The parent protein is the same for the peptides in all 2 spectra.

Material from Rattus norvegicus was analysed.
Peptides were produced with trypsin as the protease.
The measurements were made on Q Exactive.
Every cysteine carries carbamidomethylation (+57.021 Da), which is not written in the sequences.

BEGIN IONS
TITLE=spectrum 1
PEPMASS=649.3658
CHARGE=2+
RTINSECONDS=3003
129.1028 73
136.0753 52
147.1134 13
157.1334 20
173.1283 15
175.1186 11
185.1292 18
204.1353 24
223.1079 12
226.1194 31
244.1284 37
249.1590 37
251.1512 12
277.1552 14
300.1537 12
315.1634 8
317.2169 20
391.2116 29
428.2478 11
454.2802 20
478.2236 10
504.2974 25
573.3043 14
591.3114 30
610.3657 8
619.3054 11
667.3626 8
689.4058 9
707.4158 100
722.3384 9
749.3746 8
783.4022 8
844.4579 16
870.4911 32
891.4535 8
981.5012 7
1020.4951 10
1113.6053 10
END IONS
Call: LADKYPGVHIGK
Conf.: near certain
Alternatives: nothing close
Interpreted peaks: 129.1028 (y1-H2O); 136.0753 (imm(Y)); 147.1134 (y1); 157.1334 (a2); 185.1292 (b2); 204.1353 (y2); 244.1284 (internal DK); 251.1512 (internal HI); 300.1537 (b3); 315.1634 (internal ADK); 317.2169 (y3); 391.2116 (internal PGVH); 428.2478 (b4); 454.2802 (y4); 573.3043 (b5-H2O); 591.3114 (b5); 610.3657 (y6); 707.4158 (y7); 844.4579 (b8); 870.4911 (y8); 981.5012 (b9); 1113.6053 (y10)

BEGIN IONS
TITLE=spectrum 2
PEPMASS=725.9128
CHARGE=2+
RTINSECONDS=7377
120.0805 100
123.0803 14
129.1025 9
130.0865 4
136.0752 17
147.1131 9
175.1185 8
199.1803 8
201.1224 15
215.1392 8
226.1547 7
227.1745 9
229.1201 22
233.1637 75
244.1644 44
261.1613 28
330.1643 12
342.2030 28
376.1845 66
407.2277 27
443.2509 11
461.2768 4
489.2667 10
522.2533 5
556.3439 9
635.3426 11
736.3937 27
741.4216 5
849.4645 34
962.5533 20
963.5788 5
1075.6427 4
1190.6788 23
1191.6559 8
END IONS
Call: FLDLLLTLDYPK
Conf.: near certain
Alternatives: nothing close
Interpreted peaks: 120.0805 (imm(F)); 129.1025 (y1-H2O); 130.0865 (y1-NH3); 136.0752 (imm(Y)); 147.1131 (y1); 199.1803 (internal LL-CO); 215.1392 (internal LT); 226.1547 (y2-H2O); 227.1745 (internal LL); 233.1637 (a2); 244.1644 (y2); 261.1613 (b2); 330.1643 (internal TLD); 342.2030 (internal LDL); 376.1845 (b3); 407.2277 (y3); 443.2509 (internal LTLD); 461.2768 (a4); 489.2667 (b4); 522.2533 (y4); 635.3426 (y5); 736.3937 (y6); 849.4645 (y7); 962.5533 (y8); 1075.6427 (y9); 1190.6788 (y10)

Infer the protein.
Procollagen-lysine,2-oxoglutarate 5-dioxygenase 2 (Plod2, Q811A3).

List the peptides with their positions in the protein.
LADKYPGVHIGK (150-161), FLDLLLTLDYPK (314-325).

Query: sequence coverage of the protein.
24 of its 737 residues (3%).